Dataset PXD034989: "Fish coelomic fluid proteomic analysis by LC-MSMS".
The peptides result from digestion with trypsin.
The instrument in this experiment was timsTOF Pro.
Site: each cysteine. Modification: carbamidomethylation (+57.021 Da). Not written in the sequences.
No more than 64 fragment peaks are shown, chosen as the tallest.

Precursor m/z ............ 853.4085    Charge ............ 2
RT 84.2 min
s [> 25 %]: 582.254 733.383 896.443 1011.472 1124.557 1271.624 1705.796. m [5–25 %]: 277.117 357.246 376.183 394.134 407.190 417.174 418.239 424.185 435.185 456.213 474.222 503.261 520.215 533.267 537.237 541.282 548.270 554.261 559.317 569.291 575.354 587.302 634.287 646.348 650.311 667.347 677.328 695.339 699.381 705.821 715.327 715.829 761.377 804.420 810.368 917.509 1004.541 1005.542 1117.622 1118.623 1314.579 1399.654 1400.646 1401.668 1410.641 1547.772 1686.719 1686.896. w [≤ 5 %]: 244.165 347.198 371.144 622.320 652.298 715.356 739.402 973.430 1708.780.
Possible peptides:
- SAFEFLDYSLDATAR [secure]
Mass error: +1.7 ppm; Bond coverage: 9 of 14; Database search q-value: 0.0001; Residues the ladder does not order: S1-E4, T13-R15
Ion assignments: {"FE internal": 277.117, "y3": 347.198, "FLD internal": 376.183, "a4": 407.190, "b4-H2O": 417.174, "y4": 418.239, "FEF internal": 424.185, "b4": 435.185, "y5": 533.267, "y10-NH3++": 554.261, "b5": 582.254, "y6": 646.348, "a6": 667.347, "b6-H2O": 677.328, "b6": 695.339, "y7": 733.383, "b7": 810.368, "y8": 896.443, "b8": 973.430, "y9": 1011.472, "y10": 1124.557, "y11": 1271.624, "parent": 1705.796}